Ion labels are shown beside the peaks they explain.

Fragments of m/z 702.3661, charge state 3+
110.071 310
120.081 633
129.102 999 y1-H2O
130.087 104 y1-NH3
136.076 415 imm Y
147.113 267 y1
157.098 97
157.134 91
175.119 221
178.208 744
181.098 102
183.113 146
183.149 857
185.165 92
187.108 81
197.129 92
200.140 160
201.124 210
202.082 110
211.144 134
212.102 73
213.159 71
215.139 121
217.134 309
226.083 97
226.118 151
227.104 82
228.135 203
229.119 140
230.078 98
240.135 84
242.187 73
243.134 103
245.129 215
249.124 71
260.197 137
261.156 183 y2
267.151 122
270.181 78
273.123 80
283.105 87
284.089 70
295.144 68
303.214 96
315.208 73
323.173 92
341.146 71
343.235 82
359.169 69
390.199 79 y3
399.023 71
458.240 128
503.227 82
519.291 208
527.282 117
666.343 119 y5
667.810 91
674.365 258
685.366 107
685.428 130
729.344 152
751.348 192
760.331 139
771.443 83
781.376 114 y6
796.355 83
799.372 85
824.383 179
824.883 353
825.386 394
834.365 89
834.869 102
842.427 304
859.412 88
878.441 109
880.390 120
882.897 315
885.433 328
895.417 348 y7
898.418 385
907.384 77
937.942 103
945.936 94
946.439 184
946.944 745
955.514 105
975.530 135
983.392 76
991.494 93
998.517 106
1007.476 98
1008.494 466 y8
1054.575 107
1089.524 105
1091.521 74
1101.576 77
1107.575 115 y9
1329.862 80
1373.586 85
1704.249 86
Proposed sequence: [Acetyl]-ILDNKEEIVLNDYLENK as its M+1 isotope
Match probability: 45%
Other candidates: [Acetyl]-ILDN[Deamidated]KEEIVLNDYLENK (45%)
Precursor neutral mass: 2104.076 Da (M+1 peak)

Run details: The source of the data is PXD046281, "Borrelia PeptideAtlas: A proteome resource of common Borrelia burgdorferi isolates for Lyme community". The sample material stems from Borreliella burgdorferi. Experimental condition: run type: fraction series; strain: B31-5A4; extract: total proteome, high pH reversed-phase fractionation; fraction: fraction 12.